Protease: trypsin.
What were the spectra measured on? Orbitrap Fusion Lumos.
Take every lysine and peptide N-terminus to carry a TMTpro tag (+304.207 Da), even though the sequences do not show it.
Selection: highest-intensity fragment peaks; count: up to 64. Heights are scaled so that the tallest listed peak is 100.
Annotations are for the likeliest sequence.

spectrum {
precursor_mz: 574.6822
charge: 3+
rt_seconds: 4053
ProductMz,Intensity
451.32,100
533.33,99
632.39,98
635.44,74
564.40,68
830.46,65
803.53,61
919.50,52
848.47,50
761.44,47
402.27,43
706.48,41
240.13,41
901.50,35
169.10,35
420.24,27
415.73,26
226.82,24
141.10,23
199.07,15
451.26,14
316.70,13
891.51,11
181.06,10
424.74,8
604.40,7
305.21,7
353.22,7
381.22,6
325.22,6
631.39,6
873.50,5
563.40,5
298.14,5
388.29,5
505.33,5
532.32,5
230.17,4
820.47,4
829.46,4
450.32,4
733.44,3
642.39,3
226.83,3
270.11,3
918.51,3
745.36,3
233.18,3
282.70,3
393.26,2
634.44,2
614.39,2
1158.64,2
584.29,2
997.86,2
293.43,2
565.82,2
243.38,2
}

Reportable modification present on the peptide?
The answer is no.

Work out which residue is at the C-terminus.
Lysine [K].

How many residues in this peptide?
Its length is 11 residues.

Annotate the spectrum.
  451.32 y1
  564.40 y2
  282.70 y2^2
  635.44 y3
  706.48 y4
  803.53 y5
  402.27 y5^2
  420.24 b1
  533.33 b2
  632.39 b3
  761.44 b4
  848.47 b5
  919.50 b6
  614.39 b3-18
  830.46 b5-18
  901.50 b6-18
  505.33 a2
  604.40 a3
  733.44 a4
  820.47 a5
  891.51 a6
  141.10 int. AP-28
  169.10 int. AP
  240.13 int. APA
  353.22 int. PAAL
  305.21 tag ion

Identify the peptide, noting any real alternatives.
DLVESAPAALK (99%)